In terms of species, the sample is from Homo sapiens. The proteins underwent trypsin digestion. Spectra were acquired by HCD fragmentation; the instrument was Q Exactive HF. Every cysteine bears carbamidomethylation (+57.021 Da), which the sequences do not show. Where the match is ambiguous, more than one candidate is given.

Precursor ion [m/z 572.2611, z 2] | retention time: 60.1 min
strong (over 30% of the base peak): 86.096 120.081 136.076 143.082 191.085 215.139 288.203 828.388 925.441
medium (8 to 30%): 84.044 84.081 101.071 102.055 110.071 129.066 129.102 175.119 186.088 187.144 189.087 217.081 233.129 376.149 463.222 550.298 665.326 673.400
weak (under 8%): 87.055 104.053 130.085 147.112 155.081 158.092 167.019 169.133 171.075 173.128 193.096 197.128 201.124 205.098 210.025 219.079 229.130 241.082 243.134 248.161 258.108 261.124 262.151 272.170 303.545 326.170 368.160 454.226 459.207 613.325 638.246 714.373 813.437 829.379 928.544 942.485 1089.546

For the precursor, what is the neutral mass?
Computed: 1142.508 Da. Method: (m/z − 1.00728) × 2.

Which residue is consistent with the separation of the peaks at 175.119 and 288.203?
The distance between the peaks is 113.084, which fits the residue mass of leucine or isoleucine (L/I), 113.084.

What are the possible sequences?
SMPYDFDIR (prob. 0.99)

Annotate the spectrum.
y1 (175.119) | y2 (288.203) | y4 (550.298) | y5 (665.326) | y6 (828.388) | y7 (925.441) | y7^2 (463.222) | b2 (219.079) | y1-NH3 (158.092) | a2 (191.085) | internal PY-CO (233.129) | internal PY (261.124) | internal PYD (376.149) | internal PYDFD (638.246) | imm L/I (86.096) | imm M (104.053) | imm F (120.081) | imm Y (136.076)

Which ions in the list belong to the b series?
b2.